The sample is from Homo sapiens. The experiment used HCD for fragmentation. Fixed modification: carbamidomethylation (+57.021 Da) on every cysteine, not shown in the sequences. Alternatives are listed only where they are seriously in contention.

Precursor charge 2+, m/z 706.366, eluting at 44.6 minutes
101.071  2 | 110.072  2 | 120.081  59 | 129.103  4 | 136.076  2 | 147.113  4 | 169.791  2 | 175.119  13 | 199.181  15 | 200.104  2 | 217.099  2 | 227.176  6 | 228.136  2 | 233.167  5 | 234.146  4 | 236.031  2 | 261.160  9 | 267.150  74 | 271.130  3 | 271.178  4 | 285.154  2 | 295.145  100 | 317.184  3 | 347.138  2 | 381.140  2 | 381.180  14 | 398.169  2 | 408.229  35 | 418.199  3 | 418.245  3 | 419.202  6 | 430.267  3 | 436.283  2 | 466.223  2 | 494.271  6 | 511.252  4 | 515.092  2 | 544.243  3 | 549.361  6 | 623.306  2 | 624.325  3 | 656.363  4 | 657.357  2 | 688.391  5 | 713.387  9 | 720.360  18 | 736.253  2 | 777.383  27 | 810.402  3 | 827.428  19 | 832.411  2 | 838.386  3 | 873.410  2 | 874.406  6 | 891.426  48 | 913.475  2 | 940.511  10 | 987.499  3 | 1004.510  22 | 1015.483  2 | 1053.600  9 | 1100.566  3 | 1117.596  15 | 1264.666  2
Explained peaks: [(147.113, "y1 +K"), (234.146, "y2 +S"), (381.180, "y3 +M[Oxidation]"), (623.306, "y5 +EI"), (720.360, "y6 +P"), (777.383, "y7 +G"), (891.426, "y8 +N"), (1004.510, "y9 +I"), (1117.596, "y10 +L"), (1264.666, "y11 +F"), (295.145, "b2 +FF"), (408.229, "b3 +L"), (129.103, "y1-H2O"), (317.184, "y3-CH4SO"), (430.267, "y4-CH4SO"), (656.363, "y6-CH4SO"), (713.387, "y7-CH4SO"), (827.428, "y8-CH4SO"), (873.410, "y8-H2O"), (874.406, "y8-NH3"), (940.511, "y9-CH4SO"), (1053.600, "y10-CH4SO"), (1100.566, "y10-NH3"), (624.325, "y11-NH3++"), (267.150, "a2"), (199.181, "internal LI-CO"), (227.176, "internal LI"), (228.136, "internal IN"), (233.167, "internal FL-CO"), (261.160, "internal FL"), (285.154, "internal ING"), (398.169, "internal NGPE"), (120.081, "imm(F)")]
Plausible peptides: {"FFLINGPEIM[Oxidation]SK": "near certain, 99%"}
Theoretical neutral mass: 1410.7217 Da
Bond coverage: 10 of 11
Protein match: Transitional endoplasmic reticulum ATPase (VCP, P55072)
Position in protein: 266-277
Stretches of unproven order: E8-I9